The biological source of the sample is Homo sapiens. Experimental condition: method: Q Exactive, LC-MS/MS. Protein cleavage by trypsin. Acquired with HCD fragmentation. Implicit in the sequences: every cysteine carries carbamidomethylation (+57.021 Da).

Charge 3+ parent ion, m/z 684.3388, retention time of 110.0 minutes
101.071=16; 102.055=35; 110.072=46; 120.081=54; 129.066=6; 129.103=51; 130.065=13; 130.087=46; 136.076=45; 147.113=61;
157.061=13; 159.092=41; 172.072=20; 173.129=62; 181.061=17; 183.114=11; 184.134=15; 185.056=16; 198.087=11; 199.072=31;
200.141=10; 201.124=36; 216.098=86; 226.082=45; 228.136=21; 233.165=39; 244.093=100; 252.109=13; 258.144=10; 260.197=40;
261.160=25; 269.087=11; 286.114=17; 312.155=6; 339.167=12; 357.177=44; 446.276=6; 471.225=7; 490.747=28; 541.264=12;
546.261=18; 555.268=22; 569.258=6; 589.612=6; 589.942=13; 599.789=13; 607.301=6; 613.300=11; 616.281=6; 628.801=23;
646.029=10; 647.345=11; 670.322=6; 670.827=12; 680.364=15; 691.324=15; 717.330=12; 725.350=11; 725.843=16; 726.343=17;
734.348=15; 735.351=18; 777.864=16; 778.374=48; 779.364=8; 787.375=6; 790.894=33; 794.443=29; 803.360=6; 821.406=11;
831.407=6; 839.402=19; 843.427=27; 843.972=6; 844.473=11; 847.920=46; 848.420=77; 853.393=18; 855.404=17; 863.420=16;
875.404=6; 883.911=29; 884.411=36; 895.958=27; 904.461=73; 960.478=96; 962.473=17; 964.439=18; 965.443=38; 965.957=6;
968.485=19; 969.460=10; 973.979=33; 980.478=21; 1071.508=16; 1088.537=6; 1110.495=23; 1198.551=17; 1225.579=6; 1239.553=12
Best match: NELNLQNHQPSESNWLK
Conf.: high
Theoretical neutral mass: 2049.9868 Da
Precursor error: +3.8 ppm
Bond coverage: 13 of 16
Protein's organism: Homo sapiens
Observed mass: 2049.995 Da
Explained peaks:
101.071 → imm. Q
102.055 → imm. E
110.072 → imm. H
129.103 → y1-H2O+
130.087 → y1-NH3+
147.113 → y1+
159.092 → imm. W
200.141 → LN-CO internal
216.098 → a2+
226.082 → b2-H2O+
228.136 → LN internal
244.093 → b2+
252.109 → NH internal
260.197 → y2+
339.167 → b3-H2O+
357.177 → b3+
446.276 → y3+
471.225 → b4+
546.261 → b9++
613.300 → y10++
647.345 → y5+
670.322 → y11++
725.350 → y12-H2O++
725.843 → y12-NH3++
726.343 → y12-NH3++ M+1
734.348 → y12++
790.894 → y13++
803.360 → b14++
839.402 → y14-NH3++
847.920 → y14++
848.420 → y14++ M+1
863.420 → y7+
904.461 → y15++
960.478 → y8+
1071.508 → y9-NH3+
1088.537 → y9+